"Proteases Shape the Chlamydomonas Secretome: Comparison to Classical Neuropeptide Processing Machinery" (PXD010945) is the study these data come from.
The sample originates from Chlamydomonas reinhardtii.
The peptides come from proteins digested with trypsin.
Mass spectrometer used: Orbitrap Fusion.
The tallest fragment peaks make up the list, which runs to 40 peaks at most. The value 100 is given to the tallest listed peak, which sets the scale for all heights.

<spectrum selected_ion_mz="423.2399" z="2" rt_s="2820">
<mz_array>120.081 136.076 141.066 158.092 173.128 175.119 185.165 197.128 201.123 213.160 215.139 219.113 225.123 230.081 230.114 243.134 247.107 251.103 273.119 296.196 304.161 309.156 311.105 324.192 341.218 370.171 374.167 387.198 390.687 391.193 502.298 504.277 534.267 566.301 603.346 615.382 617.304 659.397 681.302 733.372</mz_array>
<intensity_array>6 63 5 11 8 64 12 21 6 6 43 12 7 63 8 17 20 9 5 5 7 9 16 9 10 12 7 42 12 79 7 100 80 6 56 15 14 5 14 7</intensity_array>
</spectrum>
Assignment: ELVLSER, 0.99
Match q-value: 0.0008; Source protein: S1 motif domain-containing protein (CHLRE_03g148950v5, A8J2S3); Residues: 156-162; Measured neutral mass: 844.465 Da; Order not shown by the fragments: E1-L2
Labelled peaks:
158.09: y1-NH3
173.13: int(LS-CO)
175.12: y1
185.17: int(LV-CO)
201.12: int(LS)
213.16: int(LV)
215.14: a2
225.12: b2-H2O
243.13: b2
304.16: y2
324.19: b3-H2O
374.17: y3-NH3
391.19: y3
504.28: y4
603.35: y5